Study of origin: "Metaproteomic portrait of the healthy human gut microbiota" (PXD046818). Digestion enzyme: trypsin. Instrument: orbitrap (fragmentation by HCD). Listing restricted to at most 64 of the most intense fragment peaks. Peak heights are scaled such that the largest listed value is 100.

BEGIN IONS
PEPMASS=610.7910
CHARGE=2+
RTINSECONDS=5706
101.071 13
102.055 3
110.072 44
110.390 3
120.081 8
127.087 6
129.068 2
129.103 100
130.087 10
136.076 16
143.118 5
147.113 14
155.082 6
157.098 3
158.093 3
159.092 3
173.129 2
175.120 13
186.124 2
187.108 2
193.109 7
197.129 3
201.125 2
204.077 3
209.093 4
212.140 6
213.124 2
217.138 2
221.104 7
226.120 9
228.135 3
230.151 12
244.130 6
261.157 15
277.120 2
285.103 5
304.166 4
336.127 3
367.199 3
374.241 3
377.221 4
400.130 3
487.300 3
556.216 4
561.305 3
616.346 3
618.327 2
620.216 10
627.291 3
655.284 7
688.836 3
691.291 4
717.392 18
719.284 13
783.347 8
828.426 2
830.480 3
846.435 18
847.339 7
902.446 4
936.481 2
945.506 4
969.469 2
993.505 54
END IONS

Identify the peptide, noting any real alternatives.
HM[+15.9949]DYGVQINK
Reliability: very strong, 99%
Competing matches: nothing close

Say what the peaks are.
m/z 129.10: y1-H2O
m/z 110.07: immonium H
m/z 136.08: immonium Y
m/z 261.16: y2
m/z 147.11: y1
m/z 101.07: immonium Q
m/z 719.28: b6
m/z 130.09: y1-NH3
m/z 620.22: b5
m/z 783.35: b7-CH4SO
m/z 847.34: b7
m/z 221.10: b2-CH4SO
m/z 655.28: b6-CH4SO
m/z 244.13: y2-NH3
m/z 285.10: b2
m/z 556.22: b5-CH4SO
m/z 691.29: a6
m/z 374.24: y3
m/z 400.13: b3
m/z 936.48: y8

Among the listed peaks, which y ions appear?
y1, y2, y3 and y8.

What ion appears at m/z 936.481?
You are looking at y8 at m/z 936.481, which corresponds to the last 8 residues (DYGVQINK), charge 1+.

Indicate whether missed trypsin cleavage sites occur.
The peptide contains none.